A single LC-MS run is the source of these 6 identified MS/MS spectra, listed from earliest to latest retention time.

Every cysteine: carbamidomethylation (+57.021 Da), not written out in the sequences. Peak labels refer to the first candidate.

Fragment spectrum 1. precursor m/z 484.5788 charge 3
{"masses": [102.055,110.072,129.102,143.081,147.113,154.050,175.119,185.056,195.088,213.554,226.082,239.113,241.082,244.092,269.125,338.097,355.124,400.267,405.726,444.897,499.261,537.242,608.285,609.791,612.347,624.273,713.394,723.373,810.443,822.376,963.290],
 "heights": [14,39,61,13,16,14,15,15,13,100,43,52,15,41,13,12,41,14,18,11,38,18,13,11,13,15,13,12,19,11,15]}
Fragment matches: y1-H2O 129.102 | b2 239.113 | immonium H 110.072 | y4 499.261 | y7 810.443 | y7++ 405.726 | b6-H2O 537.242 | y1 147.113 | b7-H2O 624.273 | b6-H2O++ 269.125 | y6 713.394 | y5 612.347 | b9-H2O 822.376
Proposed sequence: THSAGTSPTISHQK
Confidence: high

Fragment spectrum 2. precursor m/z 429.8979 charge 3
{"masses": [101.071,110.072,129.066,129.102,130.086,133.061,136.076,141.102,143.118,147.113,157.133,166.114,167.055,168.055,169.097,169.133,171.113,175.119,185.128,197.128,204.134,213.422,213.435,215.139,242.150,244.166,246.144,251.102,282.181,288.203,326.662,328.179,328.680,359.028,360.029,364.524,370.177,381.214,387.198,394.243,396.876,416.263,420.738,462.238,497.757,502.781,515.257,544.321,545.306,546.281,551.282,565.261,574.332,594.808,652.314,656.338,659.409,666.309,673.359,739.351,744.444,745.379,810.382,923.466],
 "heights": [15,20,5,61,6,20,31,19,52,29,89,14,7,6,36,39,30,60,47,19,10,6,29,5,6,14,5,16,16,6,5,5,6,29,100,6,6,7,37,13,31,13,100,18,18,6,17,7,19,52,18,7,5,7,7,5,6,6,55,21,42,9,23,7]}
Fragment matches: y1 175.119 | y10++ 546.281 | a2 169.133 | y3 387.198 | y11+++ 396.876 | y7 810.382 | y6 739.351 | immonium H 110.072 | b2 197.128 | y8++ 462.238 | y9++ 497.757 | y4 515.257 | internal PAL 282.181 | immonium Q 101.071 | y8 923.466 | y5 652.314 | y11++ 594.808 | y10+++ 364.524 | y6++ 370.177 | y5++ 326.662
Proposed sequence: VPPALASHQPDR
Confidence: very high

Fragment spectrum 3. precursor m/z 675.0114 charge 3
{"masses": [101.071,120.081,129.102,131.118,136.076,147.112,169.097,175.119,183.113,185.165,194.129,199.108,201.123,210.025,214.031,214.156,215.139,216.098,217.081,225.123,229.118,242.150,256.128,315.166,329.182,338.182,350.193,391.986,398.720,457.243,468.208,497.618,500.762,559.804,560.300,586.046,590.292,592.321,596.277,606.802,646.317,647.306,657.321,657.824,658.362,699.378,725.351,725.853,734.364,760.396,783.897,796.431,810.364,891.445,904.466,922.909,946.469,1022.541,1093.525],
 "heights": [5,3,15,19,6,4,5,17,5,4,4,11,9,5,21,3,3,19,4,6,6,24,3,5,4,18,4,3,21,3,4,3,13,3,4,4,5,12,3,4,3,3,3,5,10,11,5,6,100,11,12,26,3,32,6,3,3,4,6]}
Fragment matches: y14++ 734.364 | y17++ 891.445 | b2 242.150 | internal QS 216.098 | y1 175.119 | y9++ 500.762 | y15++ 783.897 | internal TP 199.108 | y5 658.362 | y14-NH3++ 725.853 | b2-NH3 225.123 | immonium Q 101.071 | internal SQV 315.166 | y12++ isotope 657.824 | y14-H2O++ 725.351 | y11++ 606.802 | b3 329.182 | internal DT 217.081 | internal PGTPD 468.208 | a2 214.156 | y12++ 657.321 | internal PGT 256.128 | y18-H2O++ 946.469 | b4 457.243
Proposed sequence: LQSQVPGTPDAGVDTPERR
Confidence: very high

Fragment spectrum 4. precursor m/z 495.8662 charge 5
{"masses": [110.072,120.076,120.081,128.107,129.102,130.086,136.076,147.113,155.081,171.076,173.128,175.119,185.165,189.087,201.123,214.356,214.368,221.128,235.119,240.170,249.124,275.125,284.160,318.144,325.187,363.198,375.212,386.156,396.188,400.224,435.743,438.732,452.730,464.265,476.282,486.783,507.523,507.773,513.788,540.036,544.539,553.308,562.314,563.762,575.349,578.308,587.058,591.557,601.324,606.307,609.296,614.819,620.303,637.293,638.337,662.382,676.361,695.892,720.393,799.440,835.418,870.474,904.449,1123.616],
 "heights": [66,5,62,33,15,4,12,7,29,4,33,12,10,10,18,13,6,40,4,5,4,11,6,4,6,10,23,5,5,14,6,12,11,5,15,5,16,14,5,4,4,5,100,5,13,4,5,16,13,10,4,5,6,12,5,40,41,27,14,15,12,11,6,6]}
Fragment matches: y11++ 562.314 | immonium H 110.072 | immonium F 120.081 | y19+++ 676.361 | internal TF-CO 221.128 | y6 662.382 | a2 173.128 | internal PG 155.081 | y14++ 695.892 | y11+++ 375.212 | b2 201.123 | y7 799.440 | y4 476.282 | y7++ 400.224 | y17+++ 601.324 | y5 575.349 | y1 175.119 | internal PQHHH 637.293 | internal HH 275.125 | y8 870.474 | internal ST 189.087 | y3 363.198 | y11 1123.616 | b11++ 620.303 | internal GIPG 325.187 | b3-H2O 284.160 | y8++ 435.743 | y11-H2O++ 553.308 | y14+++ 464.265 | y10++ 513.788 | internal ST-H2O 171.076 | internal TF 249.124 | internal HP 235.119
Proposed sequence: LSTFPQHHHPGIPGVAHSVISTR
Confidence: very high

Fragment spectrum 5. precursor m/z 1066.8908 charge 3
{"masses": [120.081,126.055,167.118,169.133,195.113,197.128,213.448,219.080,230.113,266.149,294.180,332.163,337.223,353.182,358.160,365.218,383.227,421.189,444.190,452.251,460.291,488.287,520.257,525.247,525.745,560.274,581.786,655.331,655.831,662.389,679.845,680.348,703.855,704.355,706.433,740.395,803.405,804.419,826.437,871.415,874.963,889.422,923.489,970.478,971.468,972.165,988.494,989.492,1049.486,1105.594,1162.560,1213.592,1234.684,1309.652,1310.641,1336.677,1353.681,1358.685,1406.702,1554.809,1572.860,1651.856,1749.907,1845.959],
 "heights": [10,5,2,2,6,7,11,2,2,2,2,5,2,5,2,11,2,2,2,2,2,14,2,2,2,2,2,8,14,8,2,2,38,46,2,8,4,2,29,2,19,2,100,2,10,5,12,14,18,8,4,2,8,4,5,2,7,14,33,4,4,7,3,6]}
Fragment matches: y18++ 923.489 | y16++ 826.437 | y17++ 874.963 | y10 1049.486 | internal PPPPV 488.287 | b10 989.492 | y13 1358.685 | internal PPAV 365.218 | b10-H2O 971.468 | y22++ 1105.594 | y16 1651.856 | b14 1353.681 | internal VP 197.128 | internal PP 195.113 | y18 1845.959 | internal SPPA 353.182 | y11 1162.560 | y15 1554.809 | internal PPA 266.149 | internal QT 230.113 | internal VPP 294.180 | internal VP-CO 169.133 | y10++ isotope 525.745 | y11++ 581.786 | y13++ isotope 680.348 | y10++ 525.247 | internal PP-CO 167.118 | y13++ 679.845
Proposed sequence: VSTETSSPLSPPAVPPPPVPVLPGTSSSQTER
Confidence: high

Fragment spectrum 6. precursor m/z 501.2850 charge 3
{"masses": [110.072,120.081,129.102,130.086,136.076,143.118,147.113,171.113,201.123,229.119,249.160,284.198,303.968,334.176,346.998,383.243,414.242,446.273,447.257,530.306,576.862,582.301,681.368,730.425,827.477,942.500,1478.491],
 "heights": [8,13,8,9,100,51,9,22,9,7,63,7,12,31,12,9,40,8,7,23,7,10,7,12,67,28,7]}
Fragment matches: immonium Y 136.076 | y7 827.477 | a2 249.160 | internal GL-CO 143.118 | y7++ 414.242 | b3 334.176 | y8 942.500 | y4 530.306 | internal GL 171.113 | immonium F 120.081 | y6 730.425 | internal PSIFH 582.301 | y1-NH3 130.086 | internal SI 201.123 | y1 147.113 | y3 383.243 | y1-H2O 129.102 | immonium H 110.072 | internal PSIFHV 681.368 | internal GLL 284.198 | internal LD 229.119 | b4 447.257
Proposed sequence: LYGLLDPSIFHVK
Confidence: very high

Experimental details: Sample source (organism): Mus musculus. The study seeks RNA-binding proteins that prefer m6A-modified RNA, using a biotinylated RNA bait from a known m6A site in the Dlg4 (PSD-95) mRNA 3'-UTR. Lysates of a mouse hippocampal cell line were pulled down with m6A-RNA, unmodified A-RNA or no RNA, and the eluates were compared by proteomics. Sample details: strain: mHippoE-2; material: hippocampal cell line lysate; extract: RNA pulldown, streptavidin-agarose, biotin elution. Proteins were subjected to digestion with trypsin. For these measurements the instrument was Q Exactive HF.